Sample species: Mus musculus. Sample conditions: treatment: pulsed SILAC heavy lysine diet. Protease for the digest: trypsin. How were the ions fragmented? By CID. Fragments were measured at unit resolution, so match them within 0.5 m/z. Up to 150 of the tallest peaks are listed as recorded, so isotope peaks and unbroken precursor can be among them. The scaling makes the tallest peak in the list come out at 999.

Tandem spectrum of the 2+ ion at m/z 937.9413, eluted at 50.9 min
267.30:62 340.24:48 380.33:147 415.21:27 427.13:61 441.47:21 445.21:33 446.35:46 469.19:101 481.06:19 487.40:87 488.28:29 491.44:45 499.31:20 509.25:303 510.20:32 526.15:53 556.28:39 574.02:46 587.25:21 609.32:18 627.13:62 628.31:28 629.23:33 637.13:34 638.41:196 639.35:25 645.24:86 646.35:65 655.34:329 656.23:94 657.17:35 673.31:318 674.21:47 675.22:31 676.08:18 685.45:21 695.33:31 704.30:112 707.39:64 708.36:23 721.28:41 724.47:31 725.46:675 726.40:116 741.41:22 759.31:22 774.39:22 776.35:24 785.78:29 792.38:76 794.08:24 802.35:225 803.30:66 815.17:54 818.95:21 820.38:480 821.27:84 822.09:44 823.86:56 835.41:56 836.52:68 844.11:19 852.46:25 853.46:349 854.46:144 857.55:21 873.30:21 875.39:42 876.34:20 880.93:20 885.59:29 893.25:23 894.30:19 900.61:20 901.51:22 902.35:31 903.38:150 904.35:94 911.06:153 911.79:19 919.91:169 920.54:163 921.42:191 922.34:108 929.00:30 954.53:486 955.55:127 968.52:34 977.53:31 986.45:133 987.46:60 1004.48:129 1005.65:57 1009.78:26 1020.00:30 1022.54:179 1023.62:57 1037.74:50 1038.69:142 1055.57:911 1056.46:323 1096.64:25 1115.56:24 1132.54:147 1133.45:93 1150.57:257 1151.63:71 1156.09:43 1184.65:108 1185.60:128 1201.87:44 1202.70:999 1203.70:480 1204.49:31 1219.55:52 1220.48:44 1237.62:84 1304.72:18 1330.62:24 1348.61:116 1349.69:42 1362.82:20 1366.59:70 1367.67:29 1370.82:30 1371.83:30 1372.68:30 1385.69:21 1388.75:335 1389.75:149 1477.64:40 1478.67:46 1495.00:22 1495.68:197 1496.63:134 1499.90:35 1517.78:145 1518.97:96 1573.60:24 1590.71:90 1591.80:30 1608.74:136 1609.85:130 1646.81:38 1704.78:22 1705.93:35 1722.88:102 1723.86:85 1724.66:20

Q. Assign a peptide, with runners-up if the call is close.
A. EVEEWFTTQSEELNK[+6.0201] (very high, 99%)

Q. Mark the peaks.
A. y2 267.30, b3-H2O 340.24, y3 380.33, b4-H2O 469.19, b4 487.40, b4 M+1 488.28, y4-H2O 491.44, y4 509.25, y4 M+1 510.20, y5 638.41, y5 M+1 639.35, b5-H2O 655.34, b5-H2O M+1 656.23, b5 673.31, b5 M+1 674.21, y6-H2O 707.39, y6 725.46, y6 M+1 726.40, a6 792.38, b6-H2O 802.35, b6-H2O M+1 803.30, b6 820.38, b6 M+1 821.27, y7-H2O 835.41, y7-NH3 836.52, y7 853.46, y7 M+1 854.46, b7-H2O 903.38, b7-H2O M+1 904.35, b7 921.42, b7 M+1 922.34, precursor-H2O²⁺ 929.00, y8 954.53, y8 M+1 955.55, b8-H2O 1004.48, b8-H2O M+1 1005.65, b8 1022.54, b8 M+1 1023.62, y9 1055.57, y9 M+1 1056.46, b9-H2O 1132.54, b9-H2O M+1 1133.45, b9 1150.57, b9 M+1 1151.63, y10-H2O 1184.65, y10-NH3 1185.60, y10 1202.70, y10 M+1 1203.70, b10-H2O 1219.55, b10 1237.62, b11-H2O 1348.61, b11 1366.59, b11 M+1 1367.67, y11-H2O 1370.82, y11 1388.75, y11 M+1 1389.75, b12-H2O 1477.64, b12-NH3 1478.67, b12 1495.68, b12 M+1 1496.63, y12 1517.78, y12 M+1 1518.97, b13-H2O 1590.71, b13 1608.74, b13 M+1 1609.85, y13 1646.81, b14-H2O 1704.78, b14 1722.88, b14 M+1 1723.86

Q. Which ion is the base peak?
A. The peak at m/z 1202.70 comes from y10, that is, the last 10 residues (FTTQSEELNK), charge 1+.